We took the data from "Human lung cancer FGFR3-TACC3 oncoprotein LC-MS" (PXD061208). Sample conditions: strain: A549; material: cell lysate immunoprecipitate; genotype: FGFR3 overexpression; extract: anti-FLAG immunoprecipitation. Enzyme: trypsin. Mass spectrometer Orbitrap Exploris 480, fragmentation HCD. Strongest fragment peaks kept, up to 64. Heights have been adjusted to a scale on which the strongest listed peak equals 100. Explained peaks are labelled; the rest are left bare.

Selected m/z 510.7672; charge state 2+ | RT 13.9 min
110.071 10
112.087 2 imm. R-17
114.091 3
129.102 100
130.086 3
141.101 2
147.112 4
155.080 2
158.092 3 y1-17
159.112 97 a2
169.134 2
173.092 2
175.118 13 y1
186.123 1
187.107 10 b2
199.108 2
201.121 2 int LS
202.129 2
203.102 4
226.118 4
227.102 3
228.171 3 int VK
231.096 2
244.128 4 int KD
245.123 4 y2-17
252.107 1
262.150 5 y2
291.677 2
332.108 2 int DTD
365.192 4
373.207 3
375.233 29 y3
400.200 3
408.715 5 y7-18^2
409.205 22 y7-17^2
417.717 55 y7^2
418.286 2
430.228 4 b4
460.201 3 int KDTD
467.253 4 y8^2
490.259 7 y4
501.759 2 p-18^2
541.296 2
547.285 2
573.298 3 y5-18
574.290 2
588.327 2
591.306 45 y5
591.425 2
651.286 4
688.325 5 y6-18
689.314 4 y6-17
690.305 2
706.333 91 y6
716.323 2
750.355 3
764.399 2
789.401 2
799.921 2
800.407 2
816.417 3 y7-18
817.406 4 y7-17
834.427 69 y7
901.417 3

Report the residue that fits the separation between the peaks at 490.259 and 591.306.
The spacing comes out at 101.047. That corresponds to threonine (T), residue mass 101.048.

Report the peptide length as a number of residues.
9 residues in total.

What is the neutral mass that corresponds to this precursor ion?
Multiplying (m/z − 1.00728) by 2 gives a neutral mass of 1019.520 Da.

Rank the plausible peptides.
SVKDTDLSR
Estimated confidence: 99%

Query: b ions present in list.
b2 and b4.

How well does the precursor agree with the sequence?
Error -4.8 ppm vs. calculated m/z 510.7696.

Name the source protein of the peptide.
Ribosome quality control complex subunit NEMF (NEMF, O60524), residues 1049 to 1057.